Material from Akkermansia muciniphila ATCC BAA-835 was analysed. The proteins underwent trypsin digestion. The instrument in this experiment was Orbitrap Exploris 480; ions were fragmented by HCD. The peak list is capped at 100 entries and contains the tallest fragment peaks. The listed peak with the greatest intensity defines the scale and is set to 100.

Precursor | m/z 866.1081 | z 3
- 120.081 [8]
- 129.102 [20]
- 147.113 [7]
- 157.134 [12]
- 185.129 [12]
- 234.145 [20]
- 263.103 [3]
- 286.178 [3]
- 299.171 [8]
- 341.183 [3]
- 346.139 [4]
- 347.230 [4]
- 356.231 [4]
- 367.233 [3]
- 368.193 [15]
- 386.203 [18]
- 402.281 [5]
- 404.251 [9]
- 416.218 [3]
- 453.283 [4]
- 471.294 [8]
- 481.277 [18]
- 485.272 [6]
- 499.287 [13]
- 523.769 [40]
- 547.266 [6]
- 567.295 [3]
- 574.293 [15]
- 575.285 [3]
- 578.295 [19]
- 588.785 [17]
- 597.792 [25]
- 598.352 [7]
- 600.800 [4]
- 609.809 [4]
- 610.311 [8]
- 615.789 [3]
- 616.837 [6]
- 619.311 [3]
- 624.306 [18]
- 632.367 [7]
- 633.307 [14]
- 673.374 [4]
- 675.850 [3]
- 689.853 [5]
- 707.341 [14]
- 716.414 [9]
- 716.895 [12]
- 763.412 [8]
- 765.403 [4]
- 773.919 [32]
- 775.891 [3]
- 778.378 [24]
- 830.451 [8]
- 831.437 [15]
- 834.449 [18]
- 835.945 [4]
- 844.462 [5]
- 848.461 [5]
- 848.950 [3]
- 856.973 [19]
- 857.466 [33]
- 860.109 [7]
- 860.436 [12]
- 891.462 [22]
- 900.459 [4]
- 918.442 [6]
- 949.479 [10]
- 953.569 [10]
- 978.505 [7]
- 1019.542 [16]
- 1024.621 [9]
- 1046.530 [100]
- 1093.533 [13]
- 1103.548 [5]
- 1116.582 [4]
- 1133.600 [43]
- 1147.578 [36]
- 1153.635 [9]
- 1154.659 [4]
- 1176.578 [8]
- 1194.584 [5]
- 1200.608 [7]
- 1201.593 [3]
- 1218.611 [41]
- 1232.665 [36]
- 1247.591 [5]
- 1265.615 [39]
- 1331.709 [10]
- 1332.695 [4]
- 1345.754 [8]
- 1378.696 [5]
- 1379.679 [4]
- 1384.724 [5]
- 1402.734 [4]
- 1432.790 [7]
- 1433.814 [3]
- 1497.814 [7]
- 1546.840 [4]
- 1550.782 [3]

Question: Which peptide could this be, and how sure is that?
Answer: KVQGGFVDFDTAIATPDAMTEVRK - 0.99

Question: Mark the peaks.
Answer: 147.113 -> y_1+, 402.281 -> y_3+, 632.367 -> y_5+, 763.412 -> y_6+, 834.449 -> y_7+, 949.479 -> y_8+, 1046.530 -> y_9+, 523.769 -> y_9++, 1147.578 -> y_10+, 574.293 -> y_10++, 1218.611 -> y_11+, 609.809 -> y_11++, 1331.709 -> y_12+, 1402.734 -> y_13+, 356.231 -> b_3+, 716.414 -> b_7+, 831.437 -> b_8+, 416.218 -> b_8++, 978.505 -> b_9+, 1093.533 -> b_10+, 547.266 -> b_10++, 1194.584 -> b_11+, 597.792 -> b_11++, 1265.615 -> b_12+, 633.307 -> b_12++, 1378.696 -> b_13+, 689.853 -> b_13++, 1550.782 -> b_15+, 775.891 -> b_15++, 129.102 -> y_1-H2O+, 1200.608 -> y_11-H2O+, 1201.593 -> y_11-NH3+, 600.800 -> y_11-H2O++, 1384.724 -> y_13-H2O+, 1176.578 -> b_11-H2O+, 588.785 -> b_11-H2O++, 1247.591 -> b_12-H2O+, 624.306 -> b_12-H2O++, 860.109 -> precursor-H2O+++, 860.436 -> precursor-NH3+++, 157.134 -> internal AI-CO, 185.129 -> internal AI, 263.103 -> internal DF, 286.178 -> internal TAI, 120.081 -> Imm-F

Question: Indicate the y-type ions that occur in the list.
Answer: y1, y3, y5, y6, y7, y8, y9, y10, y11, y12 and y13.

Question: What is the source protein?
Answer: Large ribosomal subunit protein uL1 (rplA, B2UQY5), residues 104 to 127.

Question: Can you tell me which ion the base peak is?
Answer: Ion: y_9+. m/z: 1046.530. Corresponds to the last 9 residues (PDAMTEVRK), charge 1+.